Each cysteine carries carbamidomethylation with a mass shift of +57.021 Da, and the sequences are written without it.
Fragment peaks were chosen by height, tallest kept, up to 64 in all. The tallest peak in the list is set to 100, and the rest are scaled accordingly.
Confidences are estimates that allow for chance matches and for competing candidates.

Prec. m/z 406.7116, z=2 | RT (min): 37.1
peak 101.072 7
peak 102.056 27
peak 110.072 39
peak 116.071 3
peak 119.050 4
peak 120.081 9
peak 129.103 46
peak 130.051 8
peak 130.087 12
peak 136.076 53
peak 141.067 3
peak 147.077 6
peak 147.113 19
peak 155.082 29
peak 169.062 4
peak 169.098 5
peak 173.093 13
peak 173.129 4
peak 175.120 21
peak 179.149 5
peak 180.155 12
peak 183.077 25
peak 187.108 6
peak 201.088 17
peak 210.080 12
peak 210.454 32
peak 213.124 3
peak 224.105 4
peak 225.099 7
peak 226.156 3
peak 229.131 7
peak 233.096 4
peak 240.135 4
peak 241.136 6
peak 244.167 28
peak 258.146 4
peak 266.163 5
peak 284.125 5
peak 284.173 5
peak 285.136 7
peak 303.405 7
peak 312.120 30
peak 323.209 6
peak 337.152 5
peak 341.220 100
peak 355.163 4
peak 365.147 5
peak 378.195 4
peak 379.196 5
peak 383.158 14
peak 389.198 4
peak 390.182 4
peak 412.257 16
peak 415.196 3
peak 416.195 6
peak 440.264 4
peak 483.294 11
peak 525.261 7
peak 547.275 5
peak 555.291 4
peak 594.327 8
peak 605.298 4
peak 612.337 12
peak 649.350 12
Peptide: EAEAAPPK [0.99]
Modified residues: none; Calculated mass: 811.4076 Da; Cleavages seen: 6 of 7; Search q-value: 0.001; Protein's organism: Drosophila melanogaster; Observed mass: 811.409 Da; Cleavage: one end was not made by the enzyme; Order not fixed by the main ion series: E1-A2
Assigned peaks:
| m/z | ion |
|---|---|
| 102.06 | a1 |
| 129.10 | y1-H2O |
| 130.09 | y1-NH3 |
| 147.11 | y1 |
| 169.10 | internal AP |
| 173.09 | a2 |
| 183.08 | b2-H2O |
| 201.09 | b2 |
| 226.16 | y2-H2O |
| 240.14 | internal AAP |
| 244.17 | y2 |
| 312.12 | b3-H2O |
| 323.21 | y3-H2O |
| 341.22 | y3 |
| 383.16 | b4-H2O |
| 412.26 | y4 |
| 483.29 | y5 |
| 594.33 | y6-H2O |
| 612.34 | y6 |

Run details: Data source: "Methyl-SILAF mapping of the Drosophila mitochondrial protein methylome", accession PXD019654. The sample analysed here came from Drosophila melanogaster. Proteolysis was carried out with trypsin. Spectra were acquired by HCD fragmentation.